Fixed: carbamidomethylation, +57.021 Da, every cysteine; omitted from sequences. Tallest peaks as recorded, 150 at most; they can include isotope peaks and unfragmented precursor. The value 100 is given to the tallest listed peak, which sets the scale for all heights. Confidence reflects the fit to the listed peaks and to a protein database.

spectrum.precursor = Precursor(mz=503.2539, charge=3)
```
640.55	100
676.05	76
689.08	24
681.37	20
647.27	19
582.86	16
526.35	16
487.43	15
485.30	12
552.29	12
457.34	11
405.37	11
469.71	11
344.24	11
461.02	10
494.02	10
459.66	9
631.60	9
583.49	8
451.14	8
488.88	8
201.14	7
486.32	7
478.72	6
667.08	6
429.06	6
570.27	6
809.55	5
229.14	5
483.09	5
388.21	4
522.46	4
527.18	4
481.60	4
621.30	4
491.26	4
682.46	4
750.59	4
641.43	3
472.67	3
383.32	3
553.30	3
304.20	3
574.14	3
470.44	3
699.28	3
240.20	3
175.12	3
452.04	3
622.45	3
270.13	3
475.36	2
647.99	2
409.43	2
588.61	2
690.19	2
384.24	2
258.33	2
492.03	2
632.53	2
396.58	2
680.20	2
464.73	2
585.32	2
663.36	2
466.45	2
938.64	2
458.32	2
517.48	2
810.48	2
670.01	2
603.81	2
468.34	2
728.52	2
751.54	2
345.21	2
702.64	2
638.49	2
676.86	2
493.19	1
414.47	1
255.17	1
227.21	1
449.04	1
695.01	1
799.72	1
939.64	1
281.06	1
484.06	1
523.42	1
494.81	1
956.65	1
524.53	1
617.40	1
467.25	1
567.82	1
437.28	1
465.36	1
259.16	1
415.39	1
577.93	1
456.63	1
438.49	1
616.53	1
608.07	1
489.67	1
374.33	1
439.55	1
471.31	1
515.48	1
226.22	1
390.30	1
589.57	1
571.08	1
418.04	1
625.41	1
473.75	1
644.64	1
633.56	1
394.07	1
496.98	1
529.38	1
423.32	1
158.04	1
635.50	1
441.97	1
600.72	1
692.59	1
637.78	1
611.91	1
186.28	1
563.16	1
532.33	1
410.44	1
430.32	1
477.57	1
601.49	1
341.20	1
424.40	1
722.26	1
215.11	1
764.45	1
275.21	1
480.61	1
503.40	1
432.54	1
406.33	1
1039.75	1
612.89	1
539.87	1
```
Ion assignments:
m/z 175.12: y1
m/z 201.14: a2
m/z 229.14: b2
m/z 304.20: y2
m/z 344.24: b3
m/z 405.37: y6^2 or b7-H2O^2
m/z 451.14: y3 or y11^3
m/z 457.34: b4
m/z 458.32: b4 13C
m/z 461.02: y7-H2O^2
m/z 469.71: y7^2 or b8-H2O^2
m/z 526.35: y8^2
m/z 552.29: y4
m/z 553.30: y4 13C
m/z 570.27: b5
m/z 571.08: b5 13C
m/z 582.86: y9^2
m/z 631.60: y10-H2O^2
m/z 640.55: y10^2
m/z 676.05: y11^2
m/z 681.37: y5
m/z 682.46: y5 13C
m/z 699.28: b6
Assignment: [+26.0157]-MADLLEKETFER (85%)
Modified residues: an acetaldehyde adduct on the N-terminus
Calculated mass: 1506.7388 Da
Precursor mass error: +0.7 ppm
Bonds covered: 10 of 11
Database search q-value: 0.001
From protein: Adenylosuccinate synthetase (purA, P65884)
Location: 147-158
Taxon: Staphylococcus aureus

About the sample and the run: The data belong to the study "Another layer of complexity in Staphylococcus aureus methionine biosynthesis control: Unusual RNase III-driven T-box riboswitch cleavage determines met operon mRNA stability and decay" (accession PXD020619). The specimen is from Staphylococcus aureus subsp. aureus str. Newman. Cleaved with trypsin. The peptide ions were fragmented by CID. MS2 resolution: low (0.5 m/z tolerance).